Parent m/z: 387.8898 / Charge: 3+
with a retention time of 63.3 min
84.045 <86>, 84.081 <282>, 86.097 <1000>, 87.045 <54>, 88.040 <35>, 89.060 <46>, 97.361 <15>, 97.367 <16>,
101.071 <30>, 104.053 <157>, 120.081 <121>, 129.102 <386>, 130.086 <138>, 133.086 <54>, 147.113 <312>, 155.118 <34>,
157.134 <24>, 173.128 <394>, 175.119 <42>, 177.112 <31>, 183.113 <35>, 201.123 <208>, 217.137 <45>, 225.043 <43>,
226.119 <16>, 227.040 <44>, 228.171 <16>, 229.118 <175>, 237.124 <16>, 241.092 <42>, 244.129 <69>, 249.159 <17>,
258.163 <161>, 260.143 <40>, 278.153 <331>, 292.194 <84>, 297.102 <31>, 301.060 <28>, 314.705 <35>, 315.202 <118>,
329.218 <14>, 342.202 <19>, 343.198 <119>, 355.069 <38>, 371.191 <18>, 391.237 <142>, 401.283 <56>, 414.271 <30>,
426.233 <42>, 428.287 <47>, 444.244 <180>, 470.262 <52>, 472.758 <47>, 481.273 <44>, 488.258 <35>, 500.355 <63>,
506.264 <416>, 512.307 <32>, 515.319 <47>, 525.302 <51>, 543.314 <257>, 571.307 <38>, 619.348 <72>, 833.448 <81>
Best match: TVKDVLDLMK (0.99)
Modified residues: none
Formula: C51H92N12O16S
Monoisotopic mass: 1160.6475 Da
Error: +0.1 ppm
Backbone bonds with an ion: 8 of 9
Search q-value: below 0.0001
Protein match: Glutamine synthetase (Pden_4462, A1BAI2)
Location: 2-11
Residues whose order the peaks leave open: T1-V2
Matched peaks: 147.113 [y1]; 278.153 [y2]; 391.237 [y3]; 506.264 [y4]; 619.348 [y5]; 833.448 [y7]; 481.273 [y8++]; 201.123 [b2]; 329.218 [b3]; 444.244 [b4]; 543.314 [b5]; 129.102 [y1-H2O]; 130.086 [y1-NH3]; 260.143 [y2-H2O]; 488.258 [y4-H2O]; 472.758 [y8-NH3++]; 183.113 [b2-H2O]; 426.233 [b4-H2O]; 525.302 [b5-H2O]; 173.128 [a2]; 515.319 [a5]; 228.171 [int VK]; 229.118 [int LD]; 244.129 [int KD]; 342.202 [int LDL]; 343.198 [int VKD]; 84.081 [immonium K-NH3]; 86.097 [immonium L/I]; 88.040 [immonium D]; 104.053 [immonium M]

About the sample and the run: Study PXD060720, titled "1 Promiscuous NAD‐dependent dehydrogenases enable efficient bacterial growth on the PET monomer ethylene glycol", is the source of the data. The sample was sourced from Paracoccus denitrificans SD1. The sample: material: cells. Enzyme used for proteolysis: trypsin. Tandem mass spectra were obtained on Orbitrap Exploris 480 by means of HCD fragmentation.